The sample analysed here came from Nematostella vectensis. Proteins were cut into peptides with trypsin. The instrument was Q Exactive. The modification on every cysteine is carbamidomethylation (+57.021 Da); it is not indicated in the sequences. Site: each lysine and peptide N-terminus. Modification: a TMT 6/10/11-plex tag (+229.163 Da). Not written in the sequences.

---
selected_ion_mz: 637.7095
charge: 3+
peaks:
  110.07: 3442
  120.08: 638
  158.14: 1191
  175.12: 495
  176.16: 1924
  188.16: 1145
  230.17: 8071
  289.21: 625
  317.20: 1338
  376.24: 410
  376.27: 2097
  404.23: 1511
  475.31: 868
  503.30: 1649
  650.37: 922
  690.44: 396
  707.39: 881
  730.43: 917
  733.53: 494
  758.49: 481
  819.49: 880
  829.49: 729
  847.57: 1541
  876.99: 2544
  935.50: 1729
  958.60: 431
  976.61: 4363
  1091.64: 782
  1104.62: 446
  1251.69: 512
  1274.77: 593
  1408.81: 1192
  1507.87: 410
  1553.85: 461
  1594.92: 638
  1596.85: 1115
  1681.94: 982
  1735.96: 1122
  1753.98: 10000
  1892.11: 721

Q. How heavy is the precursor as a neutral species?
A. Multiplying (m/z − 1.00728) by 3 gives a neutral mass of 1910.107 Da.

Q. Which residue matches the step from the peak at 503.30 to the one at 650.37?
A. A gap of 147.07 fits phenylalanine (F), residue mass 147.07.

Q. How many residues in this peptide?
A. Number of residues: 11.

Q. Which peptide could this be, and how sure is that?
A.
* SSVFGLDENKK 99%

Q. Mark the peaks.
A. 120.08 imm F | 230.17 intact tag | 289.21 a1 | 317.20 b1 | 376.24 a2 | 376.27 y1 | 404.23 b2 | 475.31 a3 | 503.30 b3 | 650.37 b4 | 707.39 b5 | 733.53 y2 | 847.57 y3 | 935.50 b7 | 958.60 y4-18 | 976.61 y4 | 1091.64 y5 | 1408.81 y8 | 1507.87 y9 | 1594.92 y10